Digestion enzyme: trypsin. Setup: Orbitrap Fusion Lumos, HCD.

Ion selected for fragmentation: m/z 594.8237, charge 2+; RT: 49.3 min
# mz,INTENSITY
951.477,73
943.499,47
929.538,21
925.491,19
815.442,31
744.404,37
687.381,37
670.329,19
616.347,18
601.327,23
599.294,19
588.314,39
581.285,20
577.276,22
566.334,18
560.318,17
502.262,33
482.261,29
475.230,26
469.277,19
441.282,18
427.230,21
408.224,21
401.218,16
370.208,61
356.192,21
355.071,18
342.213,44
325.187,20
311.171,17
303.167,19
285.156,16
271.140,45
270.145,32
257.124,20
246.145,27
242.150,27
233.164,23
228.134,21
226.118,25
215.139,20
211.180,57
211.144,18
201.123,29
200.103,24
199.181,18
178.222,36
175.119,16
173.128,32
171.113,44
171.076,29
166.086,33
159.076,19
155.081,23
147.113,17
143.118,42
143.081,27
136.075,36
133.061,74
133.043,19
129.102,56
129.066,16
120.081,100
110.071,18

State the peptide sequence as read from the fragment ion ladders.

The precursor's neutral mass is 1187.633 Da, given m/z 594.8237 and charge 2+.

Here is the y series, read from the C-terminus and starting from water plus a proton (19.018):
y ion 133.061: +114.043 = possibly N, or G + G
y ion 246.145: +113.084 = L/I
y ion 303.167: +57.022 = G
y ion 502.262: +199.095 = a gap that fits A + Q (order open)
y ion 601.327: +99.065 = V
The last y ion falls 587.31 short of MH+, which corresponds to unidentified residues

Start at 1.007 (a proton) and follow the b series from the N-terminus:
b2 143.081: +142.074 = possibly A + A
b3 271.140: +128.059 = Q
b5 475.230: +204.090 = a gap that fits F + G (order open)
b6 588.314: +113.084 = L/I
b7 687.381: +99.067 = V
b8 744.404: +57.023 = G
b9 815.442: +71.038 = A
b ion 943.499: +128.057 = a gap that fits Q, or A + G (order open)
Spacing between the final b ion and MH+ minus water: 227.13 = a gap that fits A + R, or L/I + N, or Q + V (order open)

The complement of y 303.167 lies 71.04 from b 815.442: A

That gives [142.074 Da]Q[204.090 Da]LVGAAGL[114.043 Da]; these steps do not settle the rest. I and L are not distinguished.

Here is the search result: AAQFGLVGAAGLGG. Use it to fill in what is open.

142.074: AA, 142.074 by calculation
204.090: FG, 204.090 by calculation
114.043: GG, 114.043 by calculation
Its calculated mass is 1187.630 Da, and the precursor gives 1187.633.

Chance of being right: 0.99
Assignments: 133.061 = y2; 246.145 = y3; 303.167 = y4; 502.262 = y7; 601.327 = y8; 143.081 = b2; 271.140 = b3; 475.230 = b5; 588.314 = b6; 687.381 = b7; 744.404 = b8; 815.442 = b9; 943.499 = b11; 228.134 = y3-H2O; 285.156 = y4-H2O; 925.491 = b11-H2O; 560.318 = a6; 200.103 = internal-GAA; 242.150 = internal-AGL; 257.124 = internal-GAAG; 120.081 = immonium F